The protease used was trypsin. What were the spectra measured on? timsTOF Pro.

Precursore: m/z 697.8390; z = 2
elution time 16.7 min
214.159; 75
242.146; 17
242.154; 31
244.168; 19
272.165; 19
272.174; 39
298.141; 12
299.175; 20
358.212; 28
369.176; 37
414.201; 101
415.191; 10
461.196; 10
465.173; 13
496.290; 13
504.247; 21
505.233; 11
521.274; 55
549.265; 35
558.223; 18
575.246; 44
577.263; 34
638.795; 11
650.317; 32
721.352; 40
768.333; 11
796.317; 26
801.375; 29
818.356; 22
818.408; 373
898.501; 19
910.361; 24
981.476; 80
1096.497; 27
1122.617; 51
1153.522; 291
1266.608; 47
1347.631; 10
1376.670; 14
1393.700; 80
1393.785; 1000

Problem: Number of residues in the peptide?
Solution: Residues: 12.

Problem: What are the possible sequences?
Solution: (cam)-AIGDYPAEYNPK
Estimated confidence: high, 90%

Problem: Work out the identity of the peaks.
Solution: {"214.159": "a2", "242.154": "b2", "244.168": "y2", "298.141": "int. PAE", "299.175": "b3", "358.212": "y3", "414.201": "b4", "504.247": "y4-NH3", "521.274": "y4", "575.246": "int. PAEYN", "577.263": "b5", "650.317": "y5", "721.352": "y6", "801.375": "y7-NH3", "818.408": "y7", "981.476": "y8", "1096.497": "y9", "1153.522": "y10", "1266.608": "y11"}